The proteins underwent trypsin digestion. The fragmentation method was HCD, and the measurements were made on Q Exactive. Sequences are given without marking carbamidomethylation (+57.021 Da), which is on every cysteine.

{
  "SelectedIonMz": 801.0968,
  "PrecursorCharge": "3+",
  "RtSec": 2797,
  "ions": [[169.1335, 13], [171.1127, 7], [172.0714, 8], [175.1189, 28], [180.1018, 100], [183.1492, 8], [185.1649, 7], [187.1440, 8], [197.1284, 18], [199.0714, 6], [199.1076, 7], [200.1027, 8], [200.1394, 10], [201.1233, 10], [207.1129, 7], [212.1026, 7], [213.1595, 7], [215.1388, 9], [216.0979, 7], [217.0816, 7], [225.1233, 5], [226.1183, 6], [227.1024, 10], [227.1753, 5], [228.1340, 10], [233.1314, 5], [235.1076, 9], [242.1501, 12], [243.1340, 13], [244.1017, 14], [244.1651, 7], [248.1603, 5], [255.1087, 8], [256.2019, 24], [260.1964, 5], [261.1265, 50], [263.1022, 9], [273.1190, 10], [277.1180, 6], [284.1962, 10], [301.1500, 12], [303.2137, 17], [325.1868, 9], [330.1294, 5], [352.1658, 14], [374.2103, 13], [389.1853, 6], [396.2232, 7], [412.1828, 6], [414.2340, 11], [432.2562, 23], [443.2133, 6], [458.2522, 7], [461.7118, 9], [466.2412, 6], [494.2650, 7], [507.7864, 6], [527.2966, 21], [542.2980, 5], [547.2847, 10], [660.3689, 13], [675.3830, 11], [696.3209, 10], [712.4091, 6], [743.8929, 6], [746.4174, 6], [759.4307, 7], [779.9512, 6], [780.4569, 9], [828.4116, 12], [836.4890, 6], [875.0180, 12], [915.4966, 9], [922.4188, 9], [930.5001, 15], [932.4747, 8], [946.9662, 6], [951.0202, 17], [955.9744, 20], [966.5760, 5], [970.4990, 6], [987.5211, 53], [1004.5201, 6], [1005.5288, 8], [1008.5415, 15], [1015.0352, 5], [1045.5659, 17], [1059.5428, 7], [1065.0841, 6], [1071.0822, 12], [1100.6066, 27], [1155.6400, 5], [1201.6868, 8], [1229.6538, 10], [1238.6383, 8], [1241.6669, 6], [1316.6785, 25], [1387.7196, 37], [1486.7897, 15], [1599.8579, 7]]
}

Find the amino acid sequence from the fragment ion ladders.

Precursor: m/z 801.0968; charge: 3+; neutral mass: 2400.269 Da.

Stepping through the y ions from the C-terminus, beginning from water plus a proton (19.018):
y1 175.1189: +156.1011 = R
y2 303.2137: +128.0948 = K
y3 432.2562: +129.0425 = E
y4 547.2847: +115.0285 = D
y5 660.3689: +113.0842 = L/I
y6 759.4307: +99.0618 = V
y8 930.5001: +171.0694 = a gap (could be G + N, in either order)
y9 987.5211: +57.0210 = G
y10 1100.6066: +113.0855 = L/I
y11 1229.6538: +129.0472 = E
y12 1316.6785: +87.0247 = S
y13 1387.7196: +71.0411 = A
y14 1486.7897: +99.0701 = V
y15 1599.8579: +113.0682 = L/I
Last y ion to MH+: 801.42 = a gap, not read here

b series | from N-terminus | start H+ (1.007):
b2 261.1265: +260.1192 = a gap (could be L/I + M(+15.99), or P + Y, in either order)
b3 374.2103: +113.0838 = L/I
b ion 915.4966: +541.2863 = a gap, not read here

Across the two ladders, b 374.2103 to the complement of y 1599.8579: 428.21 = a gap, not read here

Partial sequence: {260.1192}L{428.21}LVASELG{171.0694}VLDEKR. Mass does not tell L from I, so L stands for either.

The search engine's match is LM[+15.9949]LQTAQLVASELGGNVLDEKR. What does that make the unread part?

260.1192: LM[+15.9949], 260.119 by calculation
428.21: QTAQ, 428.202 by calculation
171.0694: GN, 171.064 by calculation
Whole peptide: calculated 2400.268 Da, measured 2400.269.

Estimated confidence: 0.99
Annotation:
y9 987.52
b2 261.13
y13 1387.72
y1 175.12
y10 1100.61
y12 1316.68
y3 432.26
b2-CH4SO 197.13
y2 303.21
y14 1486.79
y8 930.50
y5 660.37
b3 374.21
y20++ 1071.08
int(QTA) 301.15
int(LQTA) 414.23
y4 547.28
y11 1229.65
int(LVA) 284.20
int(LGG) 228.13
b8 915.50
y19-H2O++ 1005.53
y15 1599.86
y6 759.43
y9++ 494.27
int(M[+15.9949]LQ) 389.19
y9-NH3 970.50
y14++ 743.89
y10-NH3++ 542.30
a2 233.13